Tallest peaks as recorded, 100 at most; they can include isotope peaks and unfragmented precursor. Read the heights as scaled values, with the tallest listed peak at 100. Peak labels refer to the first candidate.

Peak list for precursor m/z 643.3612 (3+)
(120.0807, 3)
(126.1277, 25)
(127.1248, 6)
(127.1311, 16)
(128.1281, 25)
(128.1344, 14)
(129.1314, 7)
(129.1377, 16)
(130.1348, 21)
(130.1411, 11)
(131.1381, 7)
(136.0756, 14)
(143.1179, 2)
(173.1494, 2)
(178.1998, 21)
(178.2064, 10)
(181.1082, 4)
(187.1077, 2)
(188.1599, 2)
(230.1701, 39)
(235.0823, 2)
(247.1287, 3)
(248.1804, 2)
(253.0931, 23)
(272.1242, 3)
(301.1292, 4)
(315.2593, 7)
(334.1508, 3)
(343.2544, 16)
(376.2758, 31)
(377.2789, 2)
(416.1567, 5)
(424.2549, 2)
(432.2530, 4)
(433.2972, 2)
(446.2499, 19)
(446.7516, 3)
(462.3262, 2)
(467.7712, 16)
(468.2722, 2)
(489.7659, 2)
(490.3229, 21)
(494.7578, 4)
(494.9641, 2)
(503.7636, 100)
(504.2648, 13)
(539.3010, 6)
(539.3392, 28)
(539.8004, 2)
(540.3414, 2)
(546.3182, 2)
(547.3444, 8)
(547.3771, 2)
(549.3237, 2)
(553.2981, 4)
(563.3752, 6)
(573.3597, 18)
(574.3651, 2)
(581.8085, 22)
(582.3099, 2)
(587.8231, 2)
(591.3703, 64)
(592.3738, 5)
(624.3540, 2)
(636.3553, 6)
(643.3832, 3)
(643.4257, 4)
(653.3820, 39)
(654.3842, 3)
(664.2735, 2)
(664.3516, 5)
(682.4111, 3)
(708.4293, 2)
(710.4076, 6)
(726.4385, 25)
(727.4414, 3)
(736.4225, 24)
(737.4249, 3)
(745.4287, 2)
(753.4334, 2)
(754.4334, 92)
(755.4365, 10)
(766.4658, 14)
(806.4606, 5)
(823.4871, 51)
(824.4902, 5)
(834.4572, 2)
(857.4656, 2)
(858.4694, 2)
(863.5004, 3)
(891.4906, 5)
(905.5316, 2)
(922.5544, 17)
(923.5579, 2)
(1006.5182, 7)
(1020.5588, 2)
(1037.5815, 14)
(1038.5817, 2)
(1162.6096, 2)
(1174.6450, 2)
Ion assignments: 120.0807 imm(F); 126.1277 reporter; 127.1248 reporter; 127.1311 reporter; 128.1281 reporter; 128.1344 reporter; 129.1314 reporter; 129.1377 reporter; 130.1348 reporter; 130.1411 reporter; 131.1381 reporter; 136.0756 imm(Y); 230.1701 cleaved tag; 253.0931 internal-HD; 272.1242 internal-DVG; 301.1292 internal-YH; 315.2593 a1; 343.2544 b1; 376.2758 y1; 377.2789 y1 M+1; 416.1567 internal-YHD; 446.2499 b5(2+); 446.7516 b5(2+) M+1; 462.3262 a2; 490.3229 b2; 494.7578 b6-H2O(2+); 503.7636 b6(2+); 504.2648 b6(2+) M+1; 539.3392 y2; 540.3414 y2 M+1; 553.2981 b7(2+); 563.3752 a3; 573.3597 b3-H2O; 574.3651 b3-H2O M+1; 581.8085 b8(2+); 582.3099 b8(2+) M+1; 587.8231 y8(2+); 591.3703 b3; 592.3738 b3 M+1; 636.3553 y3-NH3; 653.3820 y3; 654.3842 y3 M+1; 726.4385 a4; 727.4414 a4 M+1; 736.4225 b4-H2O; 737.4249 b4-H2O M+1; 754.4334 b4; 755.4365 b4 M+1; 766.4658 y4; 806.4606 y5-NH3; 823.4871 y5; 824.4902 y5 M+1; 863.5004 a5; 891.4906 b5; 905.5316 y6-NH3; 922.5544 y6; 923.5579 y6 M+1; 1006.5182 b6; 1020.5588 y7-NH3; 1037.5815 y7; 1038.5817 y7 M+1; 1162.6096 b8; 1174.6450 y8
Leading candidate: (tmt)-IFTYHDVGLNYK(tmt)
Confidence in the match: secure
PTMs: a TMT 6/10/11-plex tag on the N-terminus and a TMT 6/10/11-plex tag on K12 | Formula: C86[13C]8H140N18[15N]2O23 | Calculated mass: 1927.0609 Da | Explained intensity: 87% | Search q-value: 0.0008 | Precursor neutral mass: 1927.062 Da | Termini: one end was not made by the enzyme | Order not shown by the fragments: none

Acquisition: Sample source (organism): Mus musculus. Conditions of this sample: run type: fraction series; material: liver; genotype: Hlcs floxed; time: 24 h fasted; tmt mix: eGFP-injected control and iCre-injected Hlcs liver knockout; fraction: 12. Enzyme used for proteolysis: trypsin. Spectra were acquired by HCD fragmentation; the instrument was Orbitrap Fusion Lumos.